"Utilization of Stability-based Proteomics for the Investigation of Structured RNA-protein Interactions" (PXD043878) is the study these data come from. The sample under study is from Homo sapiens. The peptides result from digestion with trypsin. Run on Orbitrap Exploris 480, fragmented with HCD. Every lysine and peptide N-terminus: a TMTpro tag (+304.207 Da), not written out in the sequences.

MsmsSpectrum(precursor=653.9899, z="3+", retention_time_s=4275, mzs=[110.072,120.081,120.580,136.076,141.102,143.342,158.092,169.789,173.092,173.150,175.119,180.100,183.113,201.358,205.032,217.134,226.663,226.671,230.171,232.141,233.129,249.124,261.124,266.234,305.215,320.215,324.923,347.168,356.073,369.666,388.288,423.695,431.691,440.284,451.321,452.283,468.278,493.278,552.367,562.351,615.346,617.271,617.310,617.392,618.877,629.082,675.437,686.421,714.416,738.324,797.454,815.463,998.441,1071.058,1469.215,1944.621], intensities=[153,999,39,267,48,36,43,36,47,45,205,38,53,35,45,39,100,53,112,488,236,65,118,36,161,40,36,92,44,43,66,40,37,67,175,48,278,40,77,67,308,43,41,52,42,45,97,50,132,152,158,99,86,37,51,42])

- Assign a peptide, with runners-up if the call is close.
  YFVTFPYPYMN[Deamidated]GR
Estimated confidence: near certain, 99%

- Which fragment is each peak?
  immonium F (120.081), y2 (232.141), b2 (615.346), b1 (468.278), immonium Y (136.076), PY-CO internal (233.129), y1 (175.119), intact tag (305.215), b4-H2O (797.454), y6 (738.324), b3 (714.416), PY internal (261.124), b4 (815.463), y3 (347.168), y8 (998.441), a1 (440.284), TF internal (249.124), a3 (686.421), y6 2+ (369.666), y1-NH3 (158.092)

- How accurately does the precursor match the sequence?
  The calculated m/z comes out at 653.9927, for an error of -4.2 ppm.

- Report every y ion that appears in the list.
  y1, y2, y3, y6 and y8.

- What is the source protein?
  Leucine--tRNA ligase, cytoplasmic (LARS1, Q9P2J5), residues 46 to 58.